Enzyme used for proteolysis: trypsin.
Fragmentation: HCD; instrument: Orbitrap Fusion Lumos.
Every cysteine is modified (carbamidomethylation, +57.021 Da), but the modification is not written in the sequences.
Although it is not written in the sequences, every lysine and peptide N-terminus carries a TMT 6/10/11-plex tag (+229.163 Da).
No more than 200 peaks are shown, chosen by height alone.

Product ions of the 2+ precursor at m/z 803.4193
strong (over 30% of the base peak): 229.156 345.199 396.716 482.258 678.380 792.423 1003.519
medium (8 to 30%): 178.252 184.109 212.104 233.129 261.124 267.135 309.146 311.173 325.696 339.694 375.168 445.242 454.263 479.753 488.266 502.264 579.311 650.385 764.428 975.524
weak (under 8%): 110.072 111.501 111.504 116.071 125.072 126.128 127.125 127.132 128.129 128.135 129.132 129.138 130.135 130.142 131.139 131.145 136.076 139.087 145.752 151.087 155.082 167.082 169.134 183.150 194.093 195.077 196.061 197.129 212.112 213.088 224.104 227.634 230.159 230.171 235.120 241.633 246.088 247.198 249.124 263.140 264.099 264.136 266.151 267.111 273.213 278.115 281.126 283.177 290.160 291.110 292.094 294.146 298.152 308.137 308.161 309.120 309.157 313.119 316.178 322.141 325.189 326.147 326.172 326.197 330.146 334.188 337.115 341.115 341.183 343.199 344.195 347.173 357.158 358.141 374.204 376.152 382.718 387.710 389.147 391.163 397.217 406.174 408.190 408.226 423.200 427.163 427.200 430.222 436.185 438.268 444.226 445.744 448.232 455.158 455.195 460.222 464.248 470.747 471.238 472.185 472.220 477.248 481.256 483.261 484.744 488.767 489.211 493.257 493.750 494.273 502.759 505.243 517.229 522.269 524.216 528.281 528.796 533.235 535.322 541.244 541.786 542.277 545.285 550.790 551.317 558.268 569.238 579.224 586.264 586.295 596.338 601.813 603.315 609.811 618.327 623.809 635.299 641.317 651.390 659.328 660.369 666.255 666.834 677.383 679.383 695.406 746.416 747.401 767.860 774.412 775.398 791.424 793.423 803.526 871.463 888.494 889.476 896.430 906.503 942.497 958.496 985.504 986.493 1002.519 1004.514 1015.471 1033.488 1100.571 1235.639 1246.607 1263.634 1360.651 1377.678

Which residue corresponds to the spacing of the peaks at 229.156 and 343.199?
Spacing 114.043 -> asparagine (N), residue mass 114.043.

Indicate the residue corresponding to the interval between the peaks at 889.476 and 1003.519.
The difference is 114.043, which corresponds to asparagine (N), residue mass 114.043.

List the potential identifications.
* DHPVNPNPYNPL - 99%

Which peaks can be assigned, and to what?
y2 229.16, y3 343.20, y5 603.32, b1 345.20, b2 482.26, b3 579.31, b4 678.38, b5 792.42, b6 889.48, b6^2 445.24, b7 1003.52, b7^2 502.26, b8 1100.57, b8^2 550.79, b9 1263.63, b10 1377.68, y3-18 325.19, y3-17 326.17, y5-17 586.30, b2-18 464.25, b4-18 660.37, b5-18 774.41, b5-17 775.40, b6-18 871.46, b7-18 985.50, b7-17 986.49, b7-18^2 493.26, b7-17^2 493.75, b8-18^2 541.79, b8-17^2 542.28, b9-17 1246.61, b9-17^2 623.81, b10-17 1360.65, a2 454.26, a3 551.32, a4 650.39, a5 764.43, a7 975.52, a9 1235.64, internal PV-28 169.13, internal NP-28 184.11, internal PV 197.13, internal NP 212.10, internal PY-28 233.13, internal HP 235.12, internal PY 261.12, internal YN 278.12, internal PNP 309.16, internal PVN 311.17, internal NPN 326.15, internal HPV 334.19, internal NPY 375.17, internal PVNP 408.23, internal NPNP 423.20, internal HPVN 448.23, internal PNPY 472.22, internal NPYN 489.21, internal PVNPN 522.27, internal PNPYN 586.26, imm. H 110.07, imm. Y 136.08, tag ion 230.17, tag reporter 126.13, tag reporter 127.13, tag reporter 127.13, tag reporter 128.13, tag reporter 128.14, tag reporter 129.13, tag reporter 129.14, tag reporter 130.14, tag reporter 130.14, tag reporter 131.14, tag reporter 131.15, y2 iso1 230.16, b6^2 iso1 445.74, b2 iso1 483.26, a4 iso1 651.39, b4 iso1 679.38, b5 iso1 793.42, b7 iso1 1004.51